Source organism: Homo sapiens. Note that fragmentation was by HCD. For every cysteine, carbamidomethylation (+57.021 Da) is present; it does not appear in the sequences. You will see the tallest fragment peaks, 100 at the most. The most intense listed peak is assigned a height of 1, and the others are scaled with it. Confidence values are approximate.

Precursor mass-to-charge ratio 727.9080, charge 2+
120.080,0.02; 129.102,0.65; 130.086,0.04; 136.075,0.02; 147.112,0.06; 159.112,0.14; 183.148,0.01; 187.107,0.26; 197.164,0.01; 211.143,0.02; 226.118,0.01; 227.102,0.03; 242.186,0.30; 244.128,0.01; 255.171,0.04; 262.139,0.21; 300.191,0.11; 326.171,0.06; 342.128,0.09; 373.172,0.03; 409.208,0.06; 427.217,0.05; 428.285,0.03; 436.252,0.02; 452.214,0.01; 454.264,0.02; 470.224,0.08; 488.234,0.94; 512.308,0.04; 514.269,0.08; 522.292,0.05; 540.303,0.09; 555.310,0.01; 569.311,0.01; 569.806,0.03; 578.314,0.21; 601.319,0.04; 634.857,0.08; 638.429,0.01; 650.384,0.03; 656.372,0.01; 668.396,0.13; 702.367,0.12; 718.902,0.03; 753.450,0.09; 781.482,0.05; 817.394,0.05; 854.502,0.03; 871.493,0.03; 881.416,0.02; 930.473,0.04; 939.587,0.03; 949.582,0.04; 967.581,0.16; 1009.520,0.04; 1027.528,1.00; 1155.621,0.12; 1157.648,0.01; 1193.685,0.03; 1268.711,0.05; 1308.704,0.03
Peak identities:
147.112,y1
262.139,y2
488.234,y4
601.319,y5
702.367,y6
817.394,y7
930.473,y8
1027.528,y9
514.269,y9^2
1155.621,y10
578.314,y10^2
1268.711,y11
634.857,y11^2
187.107,b2
300.191,b3
428.285,b4
638.429,b6
753.450,b7
854.502,b8
967.581,b9
1193.685,b11
1308.704,b12
129.102,y1-H2O
130.086,y1-NH3
244.128,y2-H2O
373.172,y3-H2O
470.224,y4-H2O
1009.520,y9-H2O
569.311,y10-H2O^2
569.806,y10-NH3^2
949.582,b9-H2O
159.112,a2
939.587,a9
718.902,p-H2O^2
183.148,int. PL-CO
211.143,int. PL
227.102,int. PE
242.186,int. IK
326.171,int. PLD
342.128,int. PED
427.217,int. PLDT
454.264,int. KPLD
540.303,int. PLDTI
ID: SVIKPLDTIPEDK, probability 99%
Matched intensity: 90% | Cleavages seen: 10 of 12 | Taxon: Homo sapiens | Neutral mass: 1453.801 Da | Residues whose order the peaks leave open: S1-V2, P10-E11